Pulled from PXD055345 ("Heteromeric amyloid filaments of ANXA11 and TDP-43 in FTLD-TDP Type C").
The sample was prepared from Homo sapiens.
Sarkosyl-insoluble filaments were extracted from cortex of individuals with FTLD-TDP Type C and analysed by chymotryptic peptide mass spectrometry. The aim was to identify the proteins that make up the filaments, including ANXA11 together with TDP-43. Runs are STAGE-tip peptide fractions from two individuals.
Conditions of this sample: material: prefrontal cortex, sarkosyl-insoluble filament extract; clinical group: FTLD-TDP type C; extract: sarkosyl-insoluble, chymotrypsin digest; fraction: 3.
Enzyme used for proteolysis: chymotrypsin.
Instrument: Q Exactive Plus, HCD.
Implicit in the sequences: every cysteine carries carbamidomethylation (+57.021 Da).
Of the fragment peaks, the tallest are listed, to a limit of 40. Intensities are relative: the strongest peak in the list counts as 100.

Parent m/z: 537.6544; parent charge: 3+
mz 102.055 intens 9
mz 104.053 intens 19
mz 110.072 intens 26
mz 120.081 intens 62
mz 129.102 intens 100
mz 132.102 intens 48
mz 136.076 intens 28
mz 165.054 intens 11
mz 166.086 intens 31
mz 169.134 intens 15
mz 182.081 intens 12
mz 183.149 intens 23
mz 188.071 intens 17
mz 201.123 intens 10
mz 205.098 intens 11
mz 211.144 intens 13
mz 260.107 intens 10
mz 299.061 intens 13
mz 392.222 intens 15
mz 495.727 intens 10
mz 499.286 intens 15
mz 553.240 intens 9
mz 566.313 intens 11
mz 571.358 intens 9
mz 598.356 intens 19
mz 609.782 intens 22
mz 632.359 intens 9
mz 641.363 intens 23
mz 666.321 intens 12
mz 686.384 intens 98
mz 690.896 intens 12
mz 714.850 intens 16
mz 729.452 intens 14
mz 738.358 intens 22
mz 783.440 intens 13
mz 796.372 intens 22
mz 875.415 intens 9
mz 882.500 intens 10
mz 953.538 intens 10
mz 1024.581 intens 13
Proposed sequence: RLLSTDPVAAKEVVL, near certain, 99%
Elemental formula: C72H127N19O22
Calculated mass: 1609.9403 Da
Error: +0.7 ppm
Bond coverage: 9 of 14
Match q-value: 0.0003
Taxon: Homo sapiens
Measured neutral mass: 1609.941 Da
Peak annotations: 686.38 b6; 132.10 y1; 641.36 b12++; 392.22 b7++; 729.45 y7; 1024.58 b10; 783.44 b7; 690.90 b13++; 953.54 b9; 882.50 b8; 632.36 b12-H2O++; 571.36 b5; 102.06 E immonium